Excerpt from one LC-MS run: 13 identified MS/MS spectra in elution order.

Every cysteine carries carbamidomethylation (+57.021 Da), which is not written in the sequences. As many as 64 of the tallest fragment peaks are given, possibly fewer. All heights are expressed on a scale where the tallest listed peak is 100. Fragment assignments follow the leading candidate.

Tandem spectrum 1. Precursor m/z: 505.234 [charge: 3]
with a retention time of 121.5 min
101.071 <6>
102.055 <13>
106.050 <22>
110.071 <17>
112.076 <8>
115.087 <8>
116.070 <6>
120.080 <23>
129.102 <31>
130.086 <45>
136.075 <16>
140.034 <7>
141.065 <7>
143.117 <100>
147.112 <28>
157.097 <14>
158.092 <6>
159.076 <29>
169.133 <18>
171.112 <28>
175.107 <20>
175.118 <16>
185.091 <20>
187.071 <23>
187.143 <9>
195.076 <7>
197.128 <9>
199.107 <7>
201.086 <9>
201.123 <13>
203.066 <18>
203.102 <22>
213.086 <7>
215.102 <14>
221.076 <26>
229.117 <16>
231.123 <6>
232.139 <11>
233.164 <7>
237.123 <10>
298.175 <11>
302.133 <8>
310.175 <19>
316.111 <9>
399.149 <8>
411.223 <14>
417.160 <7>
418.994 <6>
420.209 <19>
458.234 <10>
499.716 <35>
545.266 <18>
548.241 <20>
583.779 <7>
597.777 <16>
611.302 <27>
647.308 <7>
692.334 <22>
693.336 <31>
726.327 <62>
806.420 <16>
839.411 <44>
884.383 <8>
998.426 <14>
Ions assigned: 106.050 (y1); 110.071 (Imm-H); 203.066 (y2-18); 221.076 (y2); 302.133 (y3-18); 411.223 (internal-PVVD); 499.716 (b11^2); 548.241 (b12^2); 597.777 (b13^2); 647.308 (b14^2); 884.383 (b10); 998.426 (b11)
Likeliest peptide: KHDGASSSGGNPVVDS (fairly confident, 90%)
Modified residues: none; Share of listed intensity explained: 18%; Observed mass: 1512.680 Da

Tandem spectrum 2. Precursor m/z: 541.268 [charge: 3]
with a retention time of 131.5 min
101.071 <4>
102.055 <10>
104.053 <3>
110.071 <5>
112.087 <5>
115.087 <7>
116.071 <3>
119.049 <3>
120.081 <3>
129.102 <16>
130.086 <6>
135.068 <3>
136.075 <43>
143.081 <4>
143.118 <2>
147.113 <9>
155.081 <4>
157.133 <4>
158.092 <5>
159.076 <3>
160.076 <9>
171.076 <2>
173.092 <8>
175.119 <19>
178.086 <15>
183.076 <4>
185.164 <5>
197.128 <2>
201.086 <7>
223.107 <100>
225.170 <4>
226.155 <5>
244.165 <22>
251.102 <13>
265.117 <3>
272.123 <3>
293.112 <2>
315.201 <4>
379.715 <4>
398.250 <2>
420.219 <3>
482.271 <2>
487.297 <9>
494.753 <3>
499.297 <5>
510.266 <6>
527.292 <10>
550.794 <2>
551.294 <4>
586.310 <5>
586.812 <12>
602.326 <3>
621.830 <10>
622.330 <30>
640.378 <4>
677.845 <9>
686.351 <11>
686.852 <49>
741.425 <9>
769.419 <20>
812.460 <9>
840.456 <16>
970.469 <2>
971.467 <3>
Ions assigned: 101.071 (Imm-Q); 102.055 (Imm-E); 112.087 (Imm-R-17); 136.075 (Imm-Y); 158.092 (y1-17); 175.119 (y1); 223.107 (a2); 251.102 (b2); 272.123 (internal-EAA); 379.715 (y6^2); 398.250 (y3-18); 487.297 (y4); 550.794 (y9^2); 586.310 (y10^2); 602.326 (y5); 621.830 (y11^2); 686.351 (y12^2); 970.469 (y8-17); 971.467 (y8-17 isotope)
Likeliest peptide: SYEAALNDRDAQIR (confident, 99%)
Modified residues: none; Share of listed intensity explained: 42%; Observed mass: 1620.782 Da

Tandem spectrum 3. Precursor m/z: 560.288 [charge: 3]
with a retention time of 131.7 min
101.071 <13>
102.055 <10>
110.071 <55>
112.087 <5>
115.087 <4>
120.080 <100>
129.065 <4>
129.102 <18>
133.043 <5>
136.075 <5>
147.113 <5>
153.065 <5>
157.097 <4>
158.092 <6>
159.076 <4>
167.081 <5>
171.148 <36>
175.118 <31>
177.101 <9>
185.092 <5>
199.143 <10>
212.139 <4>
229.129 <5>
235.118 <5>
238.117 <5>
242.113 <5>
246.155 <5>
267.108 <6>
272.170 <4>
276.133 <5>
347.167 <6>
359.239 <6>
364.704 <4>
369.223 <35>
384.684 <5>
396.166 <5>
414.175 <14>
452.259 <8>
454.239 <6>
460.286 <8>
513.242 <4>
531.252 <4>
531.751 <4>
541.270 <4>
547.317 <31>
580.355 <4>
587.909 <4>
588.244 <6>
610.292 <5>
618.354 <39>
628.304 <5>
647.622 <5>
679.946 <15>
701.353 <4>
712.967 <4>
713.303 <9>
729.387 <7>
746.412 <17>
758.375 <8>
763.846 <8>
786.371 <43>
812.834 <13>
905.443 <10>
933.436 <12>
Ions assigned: 101.071 (Imm-Q); 102.055 (Imm-E); 112.087 (Imm-R-17); 120.080 (Imm-F); 158.092 (y1-17); 159.076 (internal-TG); 175.118 (y1); 229.129 (y2-17); 246.155 (y2); 276.133 (internal-FQ); 359.239 (y3); 364.704 (y7-18^2); 384.684 (b8-18^2); 454.239 (b4); 460.286 (y4); 531.252 (b10^2); 531.751 (b10^2 isotope); 541.270 (b5); 547.317 (y5); 610.292 (b12^2); 618.354 (y6); 628.304 (b6); 729.387 (y7-17); 746.412 (y7); 758.375 (a8); 786.371 (b8); 905.443 (a9); 933.436 (b9)
Likeliest peptide: RPAESSTGFQASTIAR (confident, 99%)
Modified residues: none; Share of listed intensity explained: 54%; Observed mass: 1677.842 Da

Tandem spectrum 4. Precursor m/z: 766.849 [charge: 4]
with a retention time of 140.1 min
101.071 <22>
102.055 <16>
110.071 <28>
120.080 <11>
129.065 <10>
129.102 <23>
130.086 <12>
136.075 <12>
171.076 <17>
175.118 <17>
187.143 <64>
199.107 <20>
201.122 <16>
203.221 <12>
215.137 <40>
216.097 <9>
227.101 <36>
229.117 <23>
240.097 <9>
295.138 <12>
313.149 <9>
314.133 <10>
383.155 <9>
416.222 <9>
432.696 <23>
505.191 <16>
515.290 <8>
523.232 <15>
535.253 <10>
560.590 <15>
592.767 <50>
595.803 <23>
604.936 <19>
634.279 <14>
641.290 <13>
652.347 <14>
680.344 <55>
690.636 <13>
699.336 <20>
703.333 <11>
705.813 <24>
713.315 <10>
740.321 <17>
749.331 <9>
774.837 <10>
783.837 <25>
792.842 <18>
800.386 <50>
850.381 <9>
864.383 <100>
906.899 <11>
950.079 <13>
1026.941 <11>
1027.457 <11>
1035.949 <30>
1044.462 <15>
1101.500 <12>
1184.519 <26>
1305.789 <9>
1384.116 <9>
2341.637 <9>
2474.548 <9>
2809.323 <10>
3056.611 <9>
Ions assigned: 101.071 (Imm-Q); 102.055 (Imm-E); 110.071 (Imm-H); 129.102 (y1-18); 130.086 (y1-17); 136.075 (Imm-Y); 187.143 (internal-TI-28); 199.107 (internal-PE-28); 201.122 (internal-SI); 215.137 (internal-TI); 216.097 (internal-SQ); 227.101 (internal-PE); 229.117 (internal-ID); 295.138 (internal-PSQ-18); 313.149 (internal-PSQ); 314.133 (internal-PES); 432.696 (y8^2); 505.191 (internal-PEYD); 535.253 (b9^2); 592.767 (b10^2); 604.936 (b16^3); 641.290 (b11^2); 652.347 (a6); 680.344 (b6); 703.333 (y7-64); 705.813 (b12^2); 740.321 (b13-18^2); 749.331 (b13^2); 783.837 (b14-18^2); 792.842 (b14^2); 800.386 (y8-64); 864.383 (y8); 906.899 (b16^2); 1035.949 (b19-17^2); 1044.462 (b19^2); 1184.519 (b10)
Likeliest peptide: IRDSAHPEYDPESSIDSSTIPSQM(+15.99)GSNK (fairly confident, 90%)
Modified residues: oxidation on M24; Share of listed intensity explained: 73%; Observed mass: 3063.367 Da

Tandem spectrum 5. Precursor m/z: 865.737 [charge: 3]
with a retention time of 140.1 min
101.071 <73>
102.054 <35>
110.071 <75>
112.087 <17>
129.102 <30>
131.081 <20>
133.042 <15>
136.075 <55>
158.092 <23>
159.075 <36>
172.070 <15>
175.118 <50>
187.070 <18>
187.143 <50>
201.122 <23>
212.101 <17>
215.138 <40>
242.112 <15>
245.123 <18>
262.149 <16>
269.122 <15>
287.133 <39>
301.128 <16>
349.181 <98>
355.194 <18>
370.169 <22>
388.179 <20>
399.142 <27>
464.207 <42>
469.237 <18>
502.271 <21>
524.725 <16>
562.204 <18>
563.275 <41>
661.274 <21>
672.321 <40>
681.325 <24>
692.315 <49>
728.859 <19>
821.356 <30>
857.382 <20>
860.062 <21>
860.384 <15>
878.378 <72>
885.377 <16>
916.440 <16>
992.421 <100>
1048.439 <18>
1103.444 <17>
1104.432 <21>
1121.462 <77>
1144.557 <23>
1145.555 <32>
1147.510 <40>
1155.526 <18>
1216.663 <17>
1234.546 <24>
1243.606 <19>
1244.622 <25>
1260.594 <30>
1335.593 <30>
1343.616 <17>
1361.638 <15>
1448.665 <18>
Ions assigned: 101.071 (Imm-Q); 102.054 (Imm-E); 110.071 (Imm-H); 112.087 (Imm-R-17); 131.081 (a2); 133.042 (Imm-C(cam)); 136.075 (Imm-Y); 158.092 (y1-17); 159.075 (b2); 172.070 (internal-NG); 175.118 (y1); 187.070 (internal-GE); 187.143 (internal-LT-28); 201.122 (internal-TV); 215.138 (internal-LT); 245.123 (y2-17); 262.149 (y2); 269.122 (b3-18); 287.133 (b3); 301.128 (internal-HY); 349.181 (y3); 370.169 (b4-18); 388.179 (b4); 399.142 (internal-TCH); 464.207 (y4); 469.237 (b5-18); 524.725 (b9^2); 562.204 (internal-TCHY); 563.275 (y5); 672.321 (b12-18^2); 681.325 (b12^2); 692.315 (y6); 728.859 (b13-18^2); 821.356 (y7); 857.382 (a8); 860.062 (precursor-17^3); 878.378 (y8); 885.377 (b8); 992.421 (y9); 1048.439 (b9); 1103.444 (y10-18); 1104.432 (y10-17); 1121.462 (y10); 1147.510 (b10); 1234.546 (y11); 1260.594 (b11); 1335.593 (y12); 1361.638 (b12); 1448.665 (y13)
Likeliest peptide: TGQTVTCHYVLTLENGEEVDSSR (confident, 99%)
Modified residues: only the fixed ones; Share of listed intensity explained: 84%; Observed mass: 2594.189 Da

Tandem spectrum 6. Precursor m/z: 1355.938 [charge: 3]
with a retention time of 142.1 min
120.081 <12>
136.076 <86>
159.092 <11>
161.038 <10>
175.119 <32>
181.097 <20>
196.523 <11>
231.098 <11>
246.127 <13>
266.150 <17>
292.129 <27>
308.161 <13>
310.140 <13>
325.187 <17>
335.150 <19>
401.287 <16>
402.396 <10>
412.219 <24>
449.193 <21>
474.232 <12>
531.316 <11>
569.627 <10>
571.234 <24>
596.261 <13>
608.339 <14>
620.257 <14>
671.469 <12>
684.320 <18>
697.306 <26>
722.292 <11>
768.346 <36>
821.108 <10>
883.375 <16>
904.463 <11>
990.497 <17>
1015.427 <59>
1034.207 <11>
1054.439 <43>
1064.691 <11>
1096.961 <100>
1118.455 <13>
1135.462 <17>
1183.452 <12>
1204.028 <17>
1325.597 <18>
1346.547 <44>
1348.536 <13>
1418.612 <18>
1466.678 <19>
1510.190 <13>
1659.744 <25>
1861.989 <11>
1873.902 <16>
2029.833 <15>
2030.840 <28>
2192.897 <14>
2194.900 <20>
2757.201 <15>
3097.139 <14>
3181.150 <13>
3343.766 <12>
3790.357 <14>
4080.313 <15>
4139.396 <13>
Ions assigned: 120.081 (Imm-F); 136.076 (Imm-Y); 175.119 (y1); 231.098 (internal-TE); 292.129 (b2); 335.150 (y2); 412.219 (internal-PSVQ); 449.193 (y3); 474.232 (b4-18); 571.234 (internal-PTEEN); 596.261 (y4); 684.320 (internal-PTEENI); 697.306 (y5); 722.292 (b6); 768.346 (y6); 883.375 (y7); 1015.427 (y17^2); 1054.439 (y9); 1096.961 (y18^2); 1135.462 (b9); 1204.028 (y20^2); 1346.547 (y11); 1418.612 (b12); 1659.744 (b14); 1873.902 (b16); 2029.833 (y17); 2030.840 (y17 isotope); 2192.897 (y18)
Likeliest peptide: YQTVDDYYSPSVQITIYPTEENIYEGNDATFNCR (fairly confident, 90%)
Modified residues: only the fixed ones; Share of listed intensity explained: 62%; Observed mass: 4064.792 Da

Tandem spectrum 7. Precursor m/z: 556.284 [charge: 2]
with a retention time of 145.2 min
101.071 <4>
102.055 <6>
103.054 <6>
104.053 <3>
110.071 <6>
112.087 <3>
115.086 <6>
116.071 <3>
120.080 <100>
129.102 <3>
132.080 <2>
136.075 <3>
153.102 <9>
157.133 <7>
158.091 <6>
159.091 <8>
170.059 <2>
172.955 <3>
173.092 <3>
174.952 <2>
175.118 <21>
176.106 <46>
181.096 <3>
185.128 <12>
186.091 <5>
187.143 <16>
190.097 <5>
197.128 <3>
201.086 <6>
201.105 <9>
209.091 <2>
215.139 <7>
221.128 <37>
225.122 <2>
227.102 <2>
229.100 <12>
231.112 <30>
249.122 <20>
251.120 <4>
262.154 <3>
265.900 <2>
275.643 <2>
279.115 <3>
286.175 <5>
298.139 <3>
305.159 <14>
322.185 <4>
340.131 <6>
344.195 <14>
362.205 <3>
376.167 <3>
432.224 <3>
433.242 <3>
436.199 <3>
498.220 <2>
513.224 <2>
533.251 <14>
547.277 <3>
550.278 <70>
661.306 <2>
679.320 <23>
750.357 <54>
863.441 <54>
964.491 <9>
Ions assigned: 102.055 (Imm-E); 104.053 (Imm-M); 112.087 (Imm-R-17); 120.080 (Imm-F); 157.133 (internal-LA-28); 158.091 (y1-17); 173.092 (internal-AE-28); 175.118 (y1); 185.128 (internal-LA); 187.143 (internal-TL-28); 197.128 (internal-TL-18); 201.086 (internal-AE); 201.105 (internal-PM-28); 209.091 (internal-EP-18); 215.139 (internal-TL); 221.128 (a2); 227.102 (internal-EP); 229.100 (internal-PM); 231.112 (b2-18); 249.122 (b2); 251.120 (internal-MF-28); 275.643 (y4^2); 279.115 (internal-MF); 286.175 (internal-TLA); 298.139 (internal-AEP); 305.159 (y2-17); 322.185 (y2); 344.195 (b3-18); 362.205 (b3); 376.167 (internal-PMF); 432.224 (y7^2); 433.242 (b4); 436.199 (y3-17); 533.251 (y4-17); 547.277 (precursor-18^2); 550.278 (y4); 661.306 (y5-18); 679.320 (y5); 750.357 (y6); 863.441 (y7); 964.491 (y8)
Likeliest peptide: FTLAEPMFR (confident, 99%)
Modified residues: none; Share of listed intensity explained: 82%; Observed mass: 1110.553 Da

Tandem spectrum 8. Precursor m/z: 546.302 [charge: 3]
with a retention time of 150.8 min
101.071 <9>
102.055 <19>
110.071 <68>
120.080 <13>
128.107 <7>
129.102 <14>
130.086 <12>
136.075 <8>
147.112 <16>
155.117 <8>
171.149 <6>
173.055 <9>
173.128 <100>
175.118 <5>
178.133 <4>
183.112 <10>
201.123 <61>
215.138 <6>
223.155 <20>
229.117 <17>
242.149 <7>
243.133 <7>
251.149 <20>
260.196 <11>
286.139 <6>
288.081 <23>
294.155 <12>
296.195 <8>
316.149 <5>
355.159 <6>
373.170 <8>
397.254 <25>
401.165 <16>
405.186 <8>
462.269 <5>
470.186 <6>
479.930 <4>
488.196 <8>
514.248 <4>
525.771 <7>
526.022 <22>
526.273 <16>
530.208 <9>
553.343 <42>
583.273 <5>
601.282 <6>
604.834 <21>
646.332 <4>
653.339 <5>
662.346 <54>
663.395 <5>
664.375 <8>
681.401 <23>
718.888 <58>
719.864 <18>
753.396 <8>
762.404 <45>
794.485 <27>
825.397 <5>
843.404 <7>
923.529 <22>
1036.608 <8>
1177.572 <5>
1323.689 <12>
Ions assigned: 101.071 (Imm-Q); 102.055 (Imm-E); 110.071 (Imm-H); 129.102 (y1-18); 130.086 (y1-17); 147.112 (y1); 173.055 (internal-DG); 173.128 (a2); 183.112 (b2-18); 201.123 (b2); 215.138 (internal-IE-28); 223.155 (internal-HL-28); 229.117 (internal-ID); 242.149 (internal-LQ); 243.133 (internal-IE); 251.149 (internal-HL); 260.196 (y2); 286.139 (internal-IDG); 288.081 (internal-DGD); 294.155 (internal-GVH); 296.195 (b3-18); 316.149 (internal-SID); 373.170 (internal-SIDG); 397.254 (y3); 401.165 (internal-IDGD); 462.269 (y8^2); 553.343 (y5); 583.273 (b6-18); 601.282 (b6); 604.834 (y11^2); 653.339 (y12-18^2); 662.346 (y12^2); 664.375 (y6-17); 681.401 (y6); 718.888 (y13^2); 753.396 (y14-18^2); 762.404 (y14^2); 794.485 (y7); 825.397 (b8-18); 843.404 (b8); 923.529 (y8); 1036.608 (y9); 1323.689 (y12)
Likeliest peptide: LSIDGDIELQGVHLK (confident, 99%)
Modified residues: none; Share of listed intensity explained: 83%; Observed mass: 1635.884 Da

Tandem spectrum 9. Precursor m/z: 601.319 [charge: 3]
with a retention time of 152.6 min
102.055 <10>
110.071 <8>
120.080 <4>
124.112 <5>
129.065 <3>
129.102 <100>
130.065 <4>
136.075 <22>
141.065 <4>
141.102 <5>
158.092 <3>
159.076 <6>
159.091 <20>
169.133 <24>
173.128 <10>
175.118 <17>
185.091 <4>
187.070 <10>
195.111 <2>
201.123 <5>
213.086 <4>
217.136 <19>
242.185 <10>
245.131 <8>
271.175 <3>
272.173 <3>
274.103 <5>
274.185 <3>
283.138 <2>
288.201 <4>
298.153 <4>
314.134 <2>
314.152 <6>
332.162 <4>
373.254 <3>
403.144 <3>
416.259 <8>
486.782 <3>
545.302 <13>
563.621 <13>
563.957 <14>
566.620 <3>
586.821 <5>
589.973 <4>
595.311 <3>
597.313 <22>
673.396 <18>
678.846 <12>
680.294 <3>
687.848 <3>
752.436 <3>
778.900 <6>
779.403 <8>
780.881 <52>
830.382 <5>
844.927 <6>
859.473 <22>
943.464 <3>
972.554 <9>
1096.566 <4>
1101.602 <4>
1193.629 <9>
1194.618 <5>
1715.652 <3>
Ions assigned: 102.055 (Imm-E); 141.102 (b3-18^2); 158.092 (y1-17); 159.091 (Imm-W); 175.118 (y1); 242.185 (b2); 271.175 (y2-17); 274.103 (internal-GES); 288.201 (y2); 403.144 (internal-ESDA); 416.259 (y3); 486.782 (y7^2); 545.302 (y4); 563.621 (y14^3); 563.957 (y14^3 isotope); 586.821 (y9^2); 595.311 (precursor-18^3); 673.396 (y5); 678.846 (y11-18^2); 687.848 (y11^2); 780.881 (y13^2); 830.382 (b8); 844.927 (y14^2); 859.473 (y6); 943.464 (b9); 972.554 (y7); 1101.602 (y8)
Likeliest peptide: LKGESDAEIWKEQIR (confident, 99%)
Modified residues: none; Share of listed intensity explained: 45%; Observed mass: 1800.935 Da

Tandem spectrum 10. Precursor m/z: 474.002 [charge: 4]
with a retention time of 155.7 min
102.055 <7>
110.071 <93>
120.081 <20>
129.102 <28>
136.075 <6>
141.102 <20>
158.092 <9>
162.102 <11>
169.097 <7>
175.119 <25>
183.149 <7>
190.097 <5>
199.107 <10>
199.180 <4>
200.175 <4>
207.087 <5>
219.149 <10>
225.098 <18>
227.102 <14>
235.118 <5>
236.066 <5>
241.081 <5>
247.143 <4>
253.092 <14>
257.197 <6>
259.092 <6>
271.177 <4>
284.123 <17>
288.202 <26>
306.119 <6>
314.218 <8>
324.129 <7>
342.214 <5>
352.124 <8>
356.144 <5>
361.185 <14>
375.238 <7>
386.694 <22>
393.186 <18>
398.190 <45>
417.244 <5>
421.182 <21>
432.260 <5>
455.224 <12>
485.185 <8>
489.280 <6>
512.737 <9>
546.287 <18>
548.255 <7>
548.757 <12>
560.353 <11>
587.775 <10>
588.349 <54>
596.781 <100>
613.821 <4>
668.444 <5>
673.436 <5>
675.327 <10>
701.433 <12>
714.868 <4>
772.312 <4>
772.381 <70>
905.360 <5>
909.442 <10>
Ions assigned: 102.055 (Imm-E); 110.071 (Imm-H); 120.081 (Imm-F); 141.102 (internal-PA-28); 158.092 (y1-17); 169.097 (internal-PA); 175.119 (y1); 199.107 (internal-PE-28); 200.175 (a2); 219.149 (internal-VF-28); 225.098 (internal-DH-28); 227.102 (internal-PE); 235.118 (internal-HP); 241.081 (internal-EE-18); 247.143 (internal-VF); 253.092 (internal-DH); 259.092 (internal-EE); 271.177 (y2-17); 284.123 (internal-PAD); 288.202 (y2); 324.129 (internal-ADH); 342.214 (b7-18^2); 356.144 (internal-PEE); 361.185 (internal-FVGG); 375.238 (b3); 386.694 (y6^2); 398.190 (y10^3); 417.244 (y3); 421.182 (internal-PADH); 455.224 (y7^2); 485.185 (internal-PEEE); 512.737 (y8^2); 546.287 (y4); 548.255 (y9^2); 560.353 (a6); 587.775 (y10-18^2); 588.349 (b6); 596.781 (y10^2); 673.436 (a7); 675.327 (y5); 701.433 (b7); 772.381 (y6); 909.442 (y7)
Likeliest peptide: KVFVGGLPADHPEEELR (confident, 99%)
Modified residues: none; Share of listed intensity explained: 83%; Observed mass: 1891.979 Da

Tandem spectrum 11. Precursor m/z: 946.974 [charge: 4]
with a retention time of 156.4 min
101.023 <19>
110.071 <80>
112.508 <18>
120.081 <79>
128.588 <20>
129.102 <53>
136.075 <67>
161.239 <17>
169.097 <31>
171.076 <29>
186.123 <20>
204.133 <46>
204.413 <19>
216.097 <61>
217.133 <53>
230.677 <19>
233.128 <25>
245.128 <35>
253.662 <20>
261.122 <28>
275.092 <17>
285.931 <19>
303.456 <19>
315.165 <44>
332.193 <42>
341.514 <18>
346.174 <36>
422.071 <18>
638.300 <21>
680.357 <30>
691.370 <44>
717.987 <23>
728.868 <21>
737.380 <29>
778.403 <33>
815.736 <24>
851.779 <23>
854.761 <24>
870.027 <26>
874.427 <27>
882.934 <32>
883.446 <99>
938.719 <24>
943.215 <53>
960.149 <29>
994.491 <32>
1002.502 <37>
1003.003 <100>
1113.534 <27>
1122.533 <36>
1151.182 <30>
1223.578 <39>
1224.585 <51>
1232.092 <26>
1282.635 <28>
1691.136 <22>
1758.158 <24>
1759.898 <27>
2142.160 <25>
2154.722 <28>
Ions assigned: 110.071 (Imm-H); 120.081 (Imm-F); 129.102 (y1-18); 136.075 (Imm-Y); 186.123 (y2-18); 204.133 (y2); 315.165 (y3-17); 332.193 (y3); 346.174 (internal-PFT); 680.357 (b12^2); 691.370 (y6); 728.868 (b13-17^2); 737.380 (b13^2); 778.403 (y7); 854.761 (b23^3); 874.427 (b15-17^2); 882.934 (b15^2); 960.149 (b26^3); 1002.502 (b18^2); 1122.533 (y10); 1223.578 (y11); 1224.585 (y11 isotope); 1232.092 (b22^2)
Likeliest peptide: QEGSNLNRPLHLNYQPAAPFTNVTNTESPYVQGK (fairly confident, 90%)
Modified residues: none; Share of listed intensity explained: 45%; Observed mass: 3783.867 Da

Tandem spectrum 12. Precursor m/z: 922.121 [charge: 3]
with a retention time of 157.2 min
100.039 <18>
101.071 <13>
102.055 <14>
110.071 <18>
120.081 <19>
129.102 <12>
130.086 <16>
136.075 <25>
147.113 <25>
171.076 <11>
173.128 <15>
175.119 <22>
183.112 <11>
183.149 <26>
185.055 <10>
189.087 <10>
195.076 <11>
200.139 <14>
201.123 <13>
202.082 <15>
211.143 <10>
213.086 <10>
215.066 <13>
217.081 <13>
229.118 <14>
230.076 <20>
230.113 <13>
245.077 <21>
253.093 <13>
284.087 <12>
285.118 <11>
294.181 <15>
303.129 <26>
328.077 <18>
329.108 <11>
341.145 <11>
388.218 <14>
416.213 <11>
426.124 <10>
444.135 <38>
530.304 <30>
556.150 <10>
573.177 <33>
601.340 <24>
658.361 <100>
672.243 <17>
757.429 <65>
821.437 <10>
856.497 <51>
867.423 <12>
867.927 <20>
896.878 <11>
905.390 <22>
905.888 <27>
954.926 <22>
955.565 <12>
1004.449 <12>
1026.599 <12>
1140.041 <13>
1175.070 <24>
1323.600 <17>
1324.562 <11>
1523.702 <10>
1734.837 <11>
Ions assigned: 102.055 (Imm-E); 110.071 (Imm-H); 136.075 (Imm-Y); 171.076 (b2-18); 175.119 (y1); 189.087 (b2); 202.082 (internal-SN); 253.093 (internal-DH); 285.118 (b3-18); 303.129 (b3); 388.218 (a4); 416.213 (b4); 530.304 (y6); 601.340 (y7); 658.361 (y8); 757.429 (y9); 856.497 (y10); 896.878 (b16-17^2); 905.390 (b16^2); 905.888 (b16^2 isotope); 954.926 (b17^2); 955.565 (y11); 1004.449 (b18^2); 1026.599 (y12); 1175.070 (y23^2)
Likeliest peptide: TSNIAEYCVVDHAYDAVVVGAGGAGLR (fairly confident, 90%)
Modified residues: only the fixed ones; Share of listed intensity explained: 50%; Observed mass: 2763.341 Da

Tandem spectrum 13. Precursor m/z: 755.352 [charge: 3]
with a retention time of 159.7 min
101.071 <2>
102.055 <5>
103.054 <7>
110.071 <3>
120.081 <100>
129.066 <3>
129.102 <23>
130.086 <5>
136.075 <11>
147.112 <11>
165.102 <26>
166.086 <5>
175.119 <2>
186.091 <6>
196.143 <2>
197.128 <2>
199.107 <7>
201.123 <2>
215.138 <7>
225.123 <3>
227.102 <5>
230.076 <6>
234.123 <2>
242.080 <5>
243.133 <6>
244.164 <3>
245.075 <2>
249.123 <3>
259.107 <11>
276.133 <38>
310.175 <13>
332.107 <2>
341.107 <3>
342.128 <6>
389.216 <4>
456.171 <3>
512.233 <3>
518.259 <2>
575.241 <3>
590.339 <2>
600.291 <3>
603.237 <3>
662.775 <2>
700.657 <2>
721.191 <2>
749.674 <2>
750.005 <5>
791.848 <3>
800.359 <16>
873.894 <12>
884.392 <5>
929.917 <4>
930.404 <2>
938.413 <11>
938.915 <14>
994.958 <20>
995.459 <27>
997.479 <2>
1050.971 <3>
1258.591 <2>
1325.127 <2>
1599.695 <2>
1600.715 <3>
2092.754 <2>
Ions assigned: 101.071 (Imm-Q); 102.055 (Imm-E); 120.081 (Imm-F); 129.102 (y1-18); 130.086 (y1-17); 136.075 (Imm-Y); 147.112 (y1); 199.107 (internal-PE-28); 215.138 (internal-IE-28); 225.123 (internal-IE-18); 227.102 (internal-PE); 230.076 (internal-DN); 243.133 (internal-IE); 245.075 (internal-ED); 259.107 (b2-17); 276.133 (b2); 310.175 (y2); 332.107 (internal-DES); 342.128 (internal-PED); 389.216 (b3); 456.171 (internal-PEDN); 512.233 (y4); 518.259 (b4); 603.237 (internal-PEDNF); 749.674 (precursor-17^3); 750.005 (precursor-17^3 isotope); 791.848 (y13-17^2); 800.359 (y13^2); 873.894 (y14^2); 884.392 (y7); 938.413 (y15^2); 938.915 (y15^2 isotope); 994.958 (y16^2); 995.459 (y16^2 isotope); 997.479 (y8); 1258.591 (y10)
Likeliest peptide: FQIEFPEDNFLKDESDYK (confident, 99%)
Modified residues: none; Share of listed intensity explained: 79%; Observed mass: 2263.034 Da

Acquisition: Sample origin: Brugia malayi. Sample conditions: material: whole worms; time: adult male; treatment: PNGase F deglycosylation in 18O water; extract: total tryptic peptides (no enrichment). Digestion was done with trypsin. Instrument for these spectra: Q Exactive.